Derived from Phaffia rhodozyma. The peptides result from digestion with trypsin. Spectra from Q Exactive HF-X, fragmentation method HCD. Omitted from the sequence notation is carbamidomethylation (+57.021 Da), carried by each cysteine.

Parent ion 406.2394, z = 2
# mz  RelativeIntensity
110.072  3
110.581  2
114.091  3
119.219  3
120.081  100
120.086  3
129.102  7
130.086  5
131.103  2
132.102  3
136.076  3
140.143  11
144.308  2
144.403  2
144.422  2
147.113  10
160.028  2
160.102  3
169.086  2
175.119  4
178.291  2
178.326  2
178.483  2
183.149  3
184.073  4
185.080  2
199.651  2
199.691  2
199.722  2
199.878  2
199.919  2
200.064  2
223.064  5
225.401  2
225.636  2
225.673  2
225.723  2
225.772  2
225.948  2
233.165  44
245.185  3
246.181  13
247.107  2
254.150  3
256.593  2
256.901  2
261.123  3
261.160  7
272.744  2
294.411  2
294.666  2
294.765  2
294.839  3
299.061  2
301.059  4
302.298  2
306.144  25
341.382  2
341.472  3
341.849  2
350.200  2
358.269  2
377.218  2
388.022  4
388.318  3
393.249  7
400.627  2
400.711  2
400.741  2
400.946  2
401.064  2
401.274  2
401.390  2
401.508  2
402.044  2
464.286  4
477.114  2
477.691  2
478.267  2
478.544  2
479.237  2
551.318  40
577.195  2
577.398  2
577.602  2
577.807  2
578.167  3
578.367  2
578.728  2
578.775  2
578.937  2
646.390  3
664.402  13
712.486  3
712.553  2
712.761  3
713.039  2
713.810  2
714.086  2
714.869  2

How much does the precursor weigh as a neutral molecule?
A neutral mass of 810.464 Da follows from (m/z − 1.00728) × 2.

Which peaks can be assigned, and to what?
147.113  y1
246.181  y2
393.249  y3
464.286  y4
551.318  y5
664.402  y6
261.160  b2
129.102  y1-H2O
130.086  y1-NH3
646.390  y6-H2O
233.165  a2
306.144  internal SAF
120.081  imm(F)

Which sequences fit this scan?
FLSAFVK
Conf.: 0.99

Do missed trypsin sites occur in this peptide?
Zero missed sites.

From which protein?
Ubiquinol cytochrome c reductase assembly protein CBP3 (A0A0F7SX60), residues 76 to 82.

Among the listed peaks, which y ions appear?
y1, y2, y3, y4, y5 and y6.